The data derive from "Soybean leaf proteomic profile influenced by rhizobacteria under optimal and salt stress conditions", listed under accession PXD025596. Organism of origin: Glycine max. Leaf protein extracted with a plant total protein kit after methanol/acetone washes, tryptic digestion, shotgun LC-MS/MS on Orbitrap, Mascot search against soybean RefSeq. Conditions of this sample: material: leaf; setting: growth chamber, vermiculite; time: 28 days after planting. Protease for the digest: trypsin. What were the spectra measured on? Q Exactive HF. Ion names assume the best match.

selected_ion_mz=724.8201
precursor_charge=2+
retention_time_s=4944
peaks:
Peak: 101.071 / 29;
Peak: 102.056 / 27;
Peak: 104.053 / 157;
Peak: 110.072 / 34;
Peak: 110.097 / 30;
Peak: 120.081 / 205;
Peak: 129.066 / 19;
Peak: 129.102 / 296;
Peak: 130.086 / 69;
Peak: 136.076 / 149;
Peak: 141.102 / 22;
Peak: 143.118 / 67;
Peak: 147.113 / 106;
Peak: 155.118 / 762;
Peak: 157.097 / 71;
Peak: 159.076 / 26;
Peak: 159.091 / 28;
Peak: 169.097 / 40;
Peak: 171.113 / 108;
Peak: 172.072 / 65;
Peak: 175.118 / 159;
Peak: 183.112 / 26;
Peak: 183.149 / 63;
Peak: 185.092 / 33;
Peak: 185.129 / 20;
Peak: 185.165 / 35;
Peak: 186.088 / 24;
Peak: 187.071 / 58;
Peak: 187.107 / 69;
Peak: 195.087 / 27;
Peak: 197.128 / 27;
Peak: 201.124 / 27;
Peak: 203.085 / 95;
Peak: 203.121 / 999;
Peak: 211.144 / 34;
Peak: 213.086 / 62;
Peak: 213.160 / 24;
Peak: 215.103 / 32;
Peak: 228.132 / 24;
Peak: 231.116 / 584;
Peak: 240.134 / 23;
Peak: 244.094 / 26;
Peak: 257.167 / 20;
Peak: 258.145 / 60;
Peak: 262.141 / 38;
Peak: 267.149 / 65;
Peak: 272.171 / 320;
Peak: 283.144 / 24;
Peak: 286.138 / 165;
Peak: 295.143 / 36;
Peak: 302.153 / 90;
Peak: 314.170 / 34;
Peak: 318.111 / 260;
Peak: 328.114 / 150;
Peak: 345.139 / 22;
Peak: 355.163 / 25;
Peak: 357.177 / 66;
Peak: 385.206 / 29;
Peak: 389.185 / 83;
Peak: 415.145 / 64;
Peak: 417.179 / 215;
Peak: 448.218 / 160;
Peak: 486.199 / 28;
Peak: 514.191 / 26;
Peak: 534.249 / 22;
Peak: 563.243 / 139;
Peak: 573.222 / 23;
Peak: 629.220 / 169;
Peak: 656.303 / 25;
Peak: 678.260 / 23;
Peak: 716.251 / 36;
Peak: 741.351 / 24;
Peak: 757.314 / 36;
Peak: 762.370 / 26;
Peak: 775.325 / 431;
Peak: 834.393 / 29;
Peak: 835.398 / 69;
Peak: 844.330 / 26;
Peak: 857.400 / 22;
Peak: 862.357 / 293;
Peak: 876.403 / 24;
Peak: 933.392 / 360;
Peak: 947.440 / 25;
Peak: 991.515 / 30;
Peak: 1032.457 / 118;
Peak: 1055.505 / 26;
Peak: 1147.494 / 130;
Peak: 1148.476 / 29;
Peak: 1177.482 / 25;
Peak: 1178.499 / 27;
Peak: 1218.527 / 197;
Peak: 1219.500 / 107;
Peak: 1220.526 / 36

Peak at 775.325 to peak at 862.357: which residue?
Gap: 87.032 | Match: serine (S) | Residue mass: 87.032

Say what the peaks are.
y(1) = 147.113, y(2) = 262.141, y(3) = 448.218, y(4) = 563.243, y(6) = 775.325, y(7) = 862.357, y(8) = 933.392, y(9) = 1032.457, y(10) = 1147.494, y(11) = 1218.527, b(2) = 231.116, b(3) = 302.153, b(4) = 417.179, y(1)-H2O = 129.102, y(1)-NH3 = 130.086, y(6)-H2O = 757.314, b(7)-H2O = 656.303, a(2) = 203.121, a(4) = 389.185, internal VA-CO = 143.118, internal SP-CO = 157.097, internal AS = 159.076, internal VA = 171.113, internal SP = 185.092, internal AD = 187.071, internal DV-CO = 187.107, internal MA = 203.085, internal PD = 213.086, internal DV = 215.103, internal VAS-H2O = 240.134, internal VAS = 258.145, internal ADV = 286.138, internal MAD = 318.111, internal PDD = 328.114, internal ADVA = 357.177, internal SPDD = 415.145, internal PDDW = 514.191, internal PDDWD = 629.220, imm. M = 104.053, imm. W = 159.091

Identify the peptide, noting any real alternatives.
VMADVASPDDWDK
Conf.: near certain, 99%

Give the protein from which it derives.
ATP-dependent Clp protease proteolytic subunit (LOC100818038, I1NBX9), residues 305 to 317 (not unique: other genes encoding it, 2).

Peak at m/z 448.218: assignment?
Peak m/z 448.218 -> y(3): the last 3 residues (WDK), charge 1+.

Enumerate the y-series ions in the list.
y1, y2, y3, y4, y6, y7, y8, y9, y10 and y11.

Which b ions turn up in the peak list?
b2, b3 and b4.